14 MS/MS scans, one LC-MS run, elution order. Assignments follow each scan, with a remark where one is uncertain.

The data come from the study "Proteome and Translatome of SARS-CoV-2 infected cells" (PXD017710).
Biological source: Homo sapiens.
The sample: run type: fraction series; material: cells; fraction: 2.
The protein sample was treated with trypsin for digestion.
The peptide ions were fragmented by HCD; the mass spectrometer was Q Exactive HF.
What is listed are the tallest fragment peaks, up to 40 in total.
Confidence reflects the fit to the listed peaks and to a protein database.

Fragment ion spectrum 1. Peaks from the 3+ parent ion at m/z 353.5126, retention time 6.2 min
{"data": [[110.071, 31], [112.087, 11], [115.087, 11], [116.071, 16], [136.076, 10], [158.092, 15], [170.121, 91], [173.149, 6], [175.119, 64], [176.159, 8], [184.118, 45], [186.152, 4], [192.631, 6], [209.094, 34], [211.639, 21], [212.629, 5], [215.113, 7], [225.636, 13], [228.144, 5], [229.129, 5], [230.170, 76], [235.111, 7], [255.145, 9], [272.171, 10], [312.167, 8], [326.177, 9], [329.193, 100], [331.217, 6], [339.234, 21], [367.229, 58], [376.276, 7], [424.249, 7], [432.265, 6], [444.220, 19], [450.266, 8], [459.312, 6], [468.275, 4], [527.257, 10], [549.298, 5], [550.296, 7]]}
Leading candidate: (tmt)-HTM(ox)DGPR
ID confidence: 99%
Modified residues: a TMT 6/10/11-plex tag on the N-terminus and oxidation on M3
Protein match: Heparan sulfate 2-O-sulfotransferase 1 (HS2ST1, Q7LGA3)
Order not fixed by the main ion series: none
What each peak is: 110.071 [Imm-H], 112.087 [Imm-R-NH3], 158.092 [y1-NH3], 175.119 [y1], 184.118 [b1 2+], 225.636 [b2-H2O 2+], 230.170 [intact tag], 255.145 [y2-NH3], 272.171 [y2], 312.167 [y3-NH3], 329.193 [y3], 339.234 [a1], 367.229 [b1], 444.220 [y4], 450.266 [b2-H2O], 468.275 [b2], 527.257 [y5-CH4SO]

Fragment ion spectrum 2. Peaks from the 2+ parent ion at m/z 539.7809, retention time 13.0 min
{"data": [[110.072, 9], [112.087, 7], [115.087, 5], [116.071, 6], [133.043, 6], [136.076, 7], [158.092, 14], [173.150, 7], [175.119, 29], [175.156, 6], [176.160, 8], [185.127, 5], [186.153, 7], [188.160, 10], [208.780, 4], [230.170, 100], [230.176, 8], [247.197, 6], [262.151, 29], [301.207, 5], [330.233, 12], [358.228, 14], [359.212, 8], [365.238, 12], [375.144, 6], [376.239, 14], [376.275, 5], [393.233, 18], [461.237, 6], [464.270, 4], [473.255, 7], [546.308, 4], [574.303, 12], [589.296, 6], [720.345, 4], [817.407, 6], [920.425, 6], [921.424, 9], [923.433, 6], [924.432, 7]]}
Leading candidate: (tmt)-ENTLGC(cam)R
ID confidence: 75%
Other possibilities: (tmt)-AC(cam)QLDSR - 10%
More than one sequence is compatible with the scan.
What each peak is for the leading candidate: 112.087 [Imm-R-NH3], 133.043 [Imm-C(cam)], 158.092 [y1-NH3], 175.119 [y1], 230.170 [intact tag], 359.212 [b1], 375.144 [y3-NH3], 473.255 [b2], 546.308 [a3], 574.303 [b3], 720.345 [y6]

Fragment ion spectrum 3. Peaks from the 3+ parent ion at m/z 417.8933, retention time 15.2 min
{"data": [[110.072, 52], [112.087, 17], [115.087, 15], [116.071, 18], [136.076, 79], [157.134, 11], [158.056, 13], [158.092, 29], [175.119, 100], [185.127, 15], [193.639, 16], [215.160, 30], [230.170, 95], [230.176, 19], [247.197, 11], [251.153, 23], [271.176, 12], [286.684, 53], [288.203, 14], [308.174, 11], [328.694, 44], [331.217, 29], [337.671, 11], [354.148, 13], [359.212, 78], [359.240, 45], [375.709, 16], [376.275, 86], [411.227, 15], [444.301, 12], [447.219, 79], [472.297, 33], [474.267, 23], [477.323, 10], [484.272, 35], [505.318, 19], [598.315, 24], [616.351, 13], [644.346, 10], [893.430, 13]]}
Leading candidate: (tmt)-RDNYDALR
ID confidence: 99%
Modified residues: a TMT 6/10/11-plex tag on the N-terminus
Protein match: Inactive ubiquitin thioesterase OTULINL (OTULINL, Q9NUU6)
Order not fixed by the main ion series: none
What each peak is: 112.087 [Imm-R-NH3], 136.076 [Imm-Y], 157.134 [internal AL-CO], 158.092 [y1-NH3], 175.119 [y1], 185.127 [internal AL], 193.639 [b1 2+], 230.170 [intact tag], 251.153 [b2 2+], 271.176 [y2-NH3], 288.203 [y2], 308.174 [b3 2+], 359.240 [y3], 447.219 [b5 2+], 474.267 [y4], 484.272 [b2-NH3], 598.315 [b3-NH3], 893.430 [b5]

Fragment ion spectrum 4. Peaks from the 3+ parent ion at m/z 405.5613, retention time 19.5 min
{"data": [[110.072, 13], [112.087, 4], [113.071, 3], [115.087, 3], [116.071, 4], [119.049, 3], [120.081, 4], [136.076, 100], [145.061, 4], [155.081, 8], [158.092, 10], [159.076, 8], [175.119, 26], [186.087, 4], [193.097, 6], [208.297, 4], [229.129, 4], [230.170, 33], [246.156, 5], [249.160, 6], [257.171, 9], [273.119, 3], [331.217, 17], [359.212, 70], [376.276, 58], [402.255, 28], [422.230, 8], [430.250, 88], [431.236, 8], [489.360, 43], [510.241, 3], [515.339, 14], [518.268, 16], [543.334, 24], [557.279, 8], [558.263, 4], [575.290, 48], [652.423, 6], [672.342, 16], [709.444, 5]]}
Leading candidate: (tmt)-EALPGSGQAR
ID confidence: 99%
Modified residues: a TMT 6/10/11-plex tag on the N-terminus
Protein match: Putative protein-lysine deacylase ABHD14B (ABHD14B, Q96IU4)
Order not fixed by the main ion series: G7-Q8
What each peak is: 112.087 [Imm-R-NH3], 145.061 [internal GS], 155.081 [internal PG], 158.092 [y1-NH3], 175.119 [y1], 186.087 [internal GQ], 229.129 [y2-NH3], 230.170 [intact tag], 246.156 [y2], 273.119 [internal SGQ], 331.217 [a1], 359.212 [b1], 402.255 [a2], 430.250 [b2], 431.236 [y4], 515.339 [a3], 518.268 [y5], 543.334 [b3], 557.279 [y6-H2O], 558.263 [y6-NH3], 575.290 [y6], 672.342 [y7]

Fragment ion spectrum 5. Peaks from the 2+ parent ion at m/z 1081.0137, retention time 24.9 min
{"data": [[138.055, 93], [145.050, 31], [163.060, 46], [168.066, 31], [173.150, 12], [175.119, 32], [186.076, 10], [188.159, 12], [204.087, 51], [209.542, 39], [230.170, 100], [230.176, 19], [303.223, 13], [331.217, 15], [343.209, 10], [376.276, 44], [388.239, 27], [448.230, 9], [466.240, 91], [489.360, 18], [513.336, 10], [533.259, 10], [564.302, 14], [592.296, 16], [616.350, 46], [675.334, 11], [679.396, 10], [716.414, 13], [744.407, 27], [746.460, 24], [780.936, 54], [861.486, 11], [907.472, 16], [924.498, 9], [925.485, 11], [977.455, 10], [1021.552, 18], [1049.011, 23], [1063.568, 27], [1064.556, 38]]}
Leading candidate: (tmt)-TTC(cam)M(ox)SSQGSDDEQIK(tmt)
ID confidence: 90%
Modified residues: a TMT 6/10/11-plex tag on the N-terminus, carbamidomethylation on C3, oxidation on M4 and a TMT 6/10/11-plex tag on K15
Protein match: Septin-10 (SEPTIN10, Q9P0V9)
Order not fixed by the main ion series: T2-C3, M4-D10, E12-Q13
What each peak is: 230.170 [intact tag], 303.223 [a1], 331.217 [b1], 376.276 [y1], 489.360 [y2], 564.302 [a3], 592.296 [b3], 675.334 [b4-CH4SO], 746.460 [y4], 861.486 [y5], 977.455 [b7-CH4SO], 1049.011 [p-CH4SO 2+]

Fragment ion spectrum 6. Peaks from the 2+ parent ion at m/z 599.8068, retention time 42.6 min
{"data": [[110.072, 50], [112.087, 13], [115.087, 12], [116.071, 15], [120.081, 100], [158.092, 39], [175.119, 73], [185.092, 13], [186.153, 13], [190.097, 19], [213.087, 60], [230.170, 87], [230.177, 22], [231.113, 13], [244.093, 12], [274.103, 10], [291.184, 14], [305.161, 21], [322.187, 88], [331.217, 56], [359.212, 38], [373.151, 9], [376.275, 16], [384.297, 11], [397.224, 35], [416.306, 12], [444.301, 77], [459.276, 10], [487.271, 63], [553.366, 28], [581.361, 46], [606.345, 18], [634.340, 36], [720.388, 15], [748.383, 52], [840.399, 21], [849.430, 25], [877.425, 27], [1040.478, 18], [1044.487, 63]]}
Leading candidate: (tmt)-EQFNEFR
ID confidence: 99%
Modified residues: a TMT 6/10/11-plex tag on the N-terminus
Protein match: Reticulocalbin-1 (RCN1, Q15293)
Order not fixed by the main ion series: none
What each peak is: 112.087 [Imm-R-NH3], 120.081 [Imm-F], 158.092 [y1-NH3], 175.119 [y1], 230.170 [intact tag], 244.093 [internal NE], 305.161 [y2-NH3], 322.187 [y2], 331.217 [a1], 359.212 [b1], 459.276 [a2], 487.271 [b2], 606.345 [a3], 634.340 [b3], 720.388 [a4], 748.383 [b4], 840.399 [y6], 849.430 [a5], 877.425 [b5]

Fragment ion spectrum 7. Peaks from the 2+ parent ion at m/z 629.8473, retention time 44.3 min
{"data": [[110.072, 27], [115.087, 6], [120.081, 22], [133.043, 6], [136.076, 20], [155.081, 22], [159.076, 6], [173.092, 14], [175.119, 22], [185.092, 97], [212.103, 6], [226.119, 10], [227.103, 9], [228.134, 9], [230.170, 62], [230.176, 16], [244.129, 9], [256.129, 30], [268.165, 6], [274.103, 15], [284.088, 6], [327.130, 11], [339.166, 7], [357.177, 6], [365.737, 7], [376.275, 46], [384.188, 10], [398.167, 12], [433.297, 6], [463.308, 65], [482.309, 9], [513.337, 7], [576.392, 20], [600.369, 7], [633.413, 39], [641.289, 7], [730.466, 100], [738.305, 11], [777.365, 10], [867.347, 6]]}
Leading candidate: (ac)-AAATGDPGLSK(tmt)
ID confidence: 99%
Modified residues: acetylation on the N-terminus and a TMT 6/10/11-plex tag on K11
Protein match: Ubiquitin-like modifier-activating enzyme ATG7 (ATG7, O95352)
Order not fixed by the main ion series: A1-A2, G5-D6
What each peak is: 155.081 [internal PG], 159.076 [internal TG], 173.092 [internal AT], 185.092 [b2], 226.119 [internal AAT-H2O], 228.134 [a3], 230.170 [intact tag], 244.129 [internal AAT], 256.129 [b3], 268.165 [internal PGL], 274.103 [internal TGD], 327.130 [internal GDPG], 339.166 [b4-H2O], 357.177 [b4], 365.737 [y5 2+], 376.275 [y1], 463.308 [y2], 576.392 [y3], 633.413 [y4], 730.466 [y5]

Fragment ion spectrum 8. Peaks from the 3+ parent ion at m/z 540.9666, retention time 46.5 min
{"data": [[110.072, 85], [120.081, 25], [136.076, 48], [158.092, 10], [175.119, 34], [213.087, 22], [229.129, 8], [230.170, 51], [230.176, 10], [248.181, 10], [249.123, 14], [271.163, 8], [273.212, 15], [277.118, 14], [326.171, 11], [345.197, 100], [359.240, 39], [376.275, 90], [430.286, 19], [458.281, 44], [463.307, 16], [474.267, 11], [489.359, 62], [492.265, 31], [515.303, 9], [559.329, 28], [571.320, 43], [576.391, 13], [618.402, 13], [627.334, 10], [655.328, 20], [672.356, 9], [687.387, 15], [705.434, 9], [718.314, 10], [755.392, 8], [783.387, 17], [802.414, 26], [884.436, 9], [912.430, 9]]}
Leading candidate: (tmt)-DITQDNSELK(tmt)
ID confidence: 99%
Modified residues: a TMT 6/10/11-plex tag on the N-terminus and a TMT 6/10/11-plex tag on K10
Protein match: Transmembrane anterior posterior transformation protein 1 homolog (TAPT1, Q6NXT6)
Order not fixed by the main ion series: none
What each peak is: 230.170 [intact tag], 345.197 [b1], 376.275 [y1], 430.286 [a2], 458.281 [b2], 489.359 [y2], 559.329 [b3], 618.402 [y3], 687.387 [b4], 705.434 [y4], 802.414 [b5]

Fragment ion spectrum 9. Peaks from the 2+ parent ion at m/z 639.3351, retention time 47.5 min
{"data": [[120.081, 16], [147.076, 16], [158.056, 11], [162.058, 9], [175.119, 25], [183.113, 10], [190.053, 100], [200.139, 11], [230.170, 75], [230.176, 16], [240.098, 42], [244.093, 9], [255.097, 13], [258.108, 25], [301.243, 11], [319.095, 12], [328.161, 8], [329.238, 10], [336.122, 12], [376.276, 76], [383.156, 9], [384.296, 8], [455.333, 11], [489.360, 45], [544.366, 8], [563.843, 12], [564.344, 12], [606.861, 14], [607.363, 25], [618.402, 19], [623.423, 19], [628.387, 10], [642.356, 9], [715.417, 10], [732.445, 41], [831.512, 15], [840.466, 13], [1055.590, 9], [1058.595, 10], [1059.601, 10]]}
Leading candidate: (ac)-M(ox)EQVNELK(tmt)
ID confidence: 99%
Modified residues: acetylation on the N-terminus, oxidation on M1 and a TMT 6/10/11-plex tag on K8
Protein match: Stress-induced-phosphoprotein 1 (STIP1, P31948)
Order not fixed by the main ion series: none
What each peak is: 162.058 [a1], 190.053 [b1], 230.170 [intact tag], 240.098 [internal EQ-H2O], 244.093 [internal NE], 255.097 [b2-CH4SO], 258.108 [internal EQ], 319.095 [b2], 376.276 [y1], 383.156 [b3-CH4SO], 489.360 [y2], 618.402 [y3], 715.417 [y4-NH3], 732.445 [y4], 831.512 [y5]

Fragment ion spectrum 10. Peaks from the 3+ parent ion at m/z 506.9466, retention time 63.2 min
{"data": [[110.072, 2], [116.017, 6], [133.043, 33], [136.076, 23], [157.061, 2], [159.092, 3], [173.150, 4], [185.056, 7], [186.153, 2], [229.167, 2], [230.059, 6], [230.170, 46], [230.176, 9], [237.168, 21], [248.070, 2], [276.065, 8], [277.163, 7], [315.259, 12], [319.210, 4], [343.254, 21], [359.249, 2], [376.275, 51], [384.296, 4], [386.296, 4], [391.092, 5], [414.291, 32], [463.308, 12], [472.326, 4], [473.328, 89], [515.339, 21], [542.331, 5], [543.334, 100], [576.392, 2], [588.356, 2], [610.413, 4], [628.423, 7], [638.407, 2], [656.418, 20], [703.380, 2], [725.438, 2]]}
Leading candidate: (tmt)-IAELC(cam)DDPK(tmt)
ID confidence: 99%
Modified residues: a TMT 6/10/11-plex tag on the N-terminus, carbamidomethylation on C5 and a TMT 6/10/11-plex tag on K9
Protein match: Vinculin (VCL, P18206)
Order not fixed by the main ion series: none
What each peak is: 133.043 [Imm-C(cam)], 230.170 [intact tag], 237.168 [y2 2+], 248.070 [internal C(cam)D-CO], 276.065 [internal C(cam)D], 315.259 [a1], 343.254 [b1], 359.249 [y1-NH3], 376.275 [y1], 386.296 [a2], 391.092 [internal C(cam)DD], 414.291 [b2], 473.328 [y2], 515.339 [a3], 543.334 [b3], 588.356 [y3], 628.423 [a4], 638.407 [b4-H2O], 656.418 [b4], 703.380 [y4]

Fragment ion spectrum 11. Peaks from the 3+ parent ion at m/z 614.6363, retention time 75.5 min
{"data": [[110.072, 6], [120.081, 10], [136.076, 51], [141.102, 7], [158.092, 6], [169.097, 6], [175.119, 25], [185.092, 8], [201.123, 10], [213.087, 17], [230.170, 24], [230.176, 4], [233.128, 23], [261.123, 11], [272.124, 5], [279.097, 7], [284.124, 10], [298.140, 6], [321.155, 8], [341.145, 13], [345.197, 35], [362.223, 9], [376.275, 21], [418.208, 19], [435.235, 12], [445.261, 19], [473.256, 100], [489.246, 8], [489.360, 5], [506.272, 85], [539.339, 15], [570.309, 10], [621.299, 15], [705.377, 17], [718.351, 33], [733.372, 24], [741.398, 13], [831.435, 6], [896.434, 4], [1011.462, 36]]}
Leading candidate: (tmt)-DQPYYDIPDAPYR
ID confidence: 99%
Modified residues: a TMT 6/10/11-plex tag on the N-terminus
Protein match: Phosphatidylinositol 4-kinase alpha (PI4KA, P42356)
Order not fixed by the main ion series: P11-Y12
What each peak is: 136.076 [Imm-Y], 141.102 [internal AP-CO], 158.092 [y1-NH3], 169.097 [internal AP], 175.119 [y1], 185.092 [internal PD-CO], 213.087 [internal PD], 230.170 [intact tag], 233.128 [internal PY-CO], 261.123 [internal PY], 279.097 [internal YD], 284.124 [internal PDA], 321.155 [y2-NH3], 345.197 [b1], 418.208 [y3-NH3], 435.235 [y3], 445.261 [a2], 473.256 [b2], 489.246 [y4-NH3], 506.272 [y4], 570.309 [b3], 621.299 [y5], 705.377 [a4], 718.351 [y6], 733.372 [b4], 831.435 [y7], 896.434 [b5], 1011.462 [b6]

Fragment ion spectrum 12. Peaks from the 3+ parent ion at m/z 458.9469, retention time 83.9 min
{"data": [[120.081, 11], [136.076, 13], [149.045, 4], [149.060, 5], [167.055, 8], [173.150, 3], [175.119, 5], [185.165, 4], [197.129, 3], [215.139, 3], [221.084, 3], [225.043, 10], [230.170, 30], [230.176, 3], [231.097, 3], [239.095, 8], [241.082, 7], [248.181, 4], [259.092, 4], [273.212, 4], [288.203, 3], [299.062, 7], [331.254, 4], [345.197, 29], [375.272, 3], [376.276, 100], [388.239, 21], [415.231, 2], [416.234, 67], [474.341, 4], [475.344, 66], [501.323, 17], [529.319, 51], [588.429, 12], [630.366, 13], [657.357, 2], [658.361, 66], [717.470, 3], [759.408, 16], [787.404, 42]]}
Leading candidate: (tmt)-DAIEELVK(tmt)
ID confidence: 99%
Modified residues: a TMT 6/10/11-plex tag on the N-terminus and a TMT 6/10/11-plex tag on K8
Protein match: Double-strand break repair protein MRE11 (MRE11, P49959)
Order not fixed by the main ion series: none
What each peak is: 230.170 [intact tag], 231.097 [internal EE-CO], 241.082 [internal EE-H2O], 259.092 [internal EE], 345.197 [b1], 376.276 [y1], 388.239 [a2], 416.234 [b2], 475.344 [y2], 501.323 [a3], 529.319 [b3], 588.429 [y3], 630.366 [a4], 658.361 [b4], 717.470 [y4], 759.408 [a5], 787.404 [b5]

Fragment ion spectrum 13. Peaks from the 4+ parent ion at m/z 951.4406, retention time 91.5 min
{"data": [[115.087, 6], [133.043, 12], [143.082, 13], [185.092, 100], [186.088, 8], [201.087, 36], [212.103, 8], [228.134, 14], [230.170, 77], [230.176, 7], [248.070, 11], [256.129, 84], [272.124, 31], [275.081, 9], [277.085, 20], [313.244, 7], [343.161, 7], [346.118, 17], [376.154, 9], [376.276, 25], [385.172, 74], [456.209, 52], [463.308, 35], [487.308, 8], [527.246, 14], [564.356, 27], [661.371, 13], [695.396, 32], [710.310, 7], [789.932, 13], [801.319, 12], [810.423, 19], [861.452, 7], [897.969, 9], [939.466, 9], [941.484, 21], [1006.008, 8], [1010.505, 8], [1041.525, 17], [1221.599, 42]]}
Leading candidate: (ac)-AAAEAANC(cam)IM(ox)EVSC(cam)GQAESSEK(tmt)PNAEDMTSK(tmt)
ID confidence: 99%
Modified residues: acetylation on the N-terminus, carbamidomethylation on C8, oxidation on M10, carbamidomethylation on C14, a TMT 6/10/11-plex tag on K22 and a TMT 6/10/11-plex tag on K31
Order not fixed by the main ion series: A1-A2, N7-C8, I9-Q16, S20-E21, P23-N24
What each peak is: 115.087 [internal AA-CO], 133.043 [Imm-C(cam)], 143.082 [internal AA], 185.092 [b2], 186.088 [internal AN], 201.087 [internal AE], 212.103 [internal PN], 228.134 [a3], 230.170 [intact tag], 248.070 [internal SC(cam)], 256.129 [b3], 272.124 [internal AAE], 275.081 [internal NC(cam)], 277.085 [internal M(ox)E], 343.161 [internal AAEA], 346.118 [internal ANC(cam)], 376.154 [internal M(ox)EV], 376.276 [y1], 385.172 [b4], 456.209 [b5], 463.308 [y2], 487.308 [internal EK(tmt)], 527.246 [b6], 564.356 [y3], 661.371 [internal SSEK(tmt)], 695.396 [y4], 789.932 [y10 2+], 801.319 [b8], 810.423 [y5], 897.969 [y12 2+], 939.466 [y6], 941.484 [y13 2+], 1006.008 [y14 2+], 1010.505 [y7], 1041.525 [y15 2+], 1221.599 [y9]

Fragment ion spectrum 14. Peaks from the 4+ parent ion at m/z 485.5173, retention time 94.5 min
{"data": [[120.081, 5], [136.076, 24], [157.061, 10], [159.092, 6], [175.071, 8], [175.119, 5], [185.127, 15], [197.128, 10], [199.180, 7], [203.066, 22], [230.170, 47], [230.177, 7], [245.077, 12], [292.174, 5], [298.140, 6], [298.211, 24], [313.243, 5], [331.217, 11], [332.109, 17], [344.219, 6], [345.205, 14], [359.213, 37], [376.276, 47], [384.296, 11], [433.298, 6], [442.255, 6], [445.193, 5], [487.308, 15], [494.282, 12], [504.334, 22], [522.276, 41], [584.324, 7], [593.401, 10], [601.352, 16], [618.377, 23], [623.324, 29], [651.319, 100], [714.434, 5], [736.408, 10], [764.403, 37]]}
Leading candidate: (tmt)-EYELLSDELNQK(tmt)
ID confidence: 99%
Modified residues: a TMT 6/10/11-plex tag on the N-terminus and a TMT 6/10/11-plex tag on K12
Protein match: Kinesin-1 heavy chain (KIF5B, P33176)
Order not fixed by the main ion series: L5-L9
What each peak is: 136.076 [Imm-Y], 175.071 [internal SD-CO], 203.066 [internal SD], 230.170 [intact tag], 245.077 [internal DE], 331.217 [a1], 332.109 [internal SDE], 359.213 [b1], 376.276 [y1], 445.193 [internal LSDE], 487.308 [y2-NH3], 494.282 [a2], 504.334 [y2], 522.276 [b2], 601.352 [y3-NH3], 618.377 [y3], 623.324 [a3], 651.319 [b3], 714.434 [y4-NH3], 736.408 [a4], 764.403 [b4]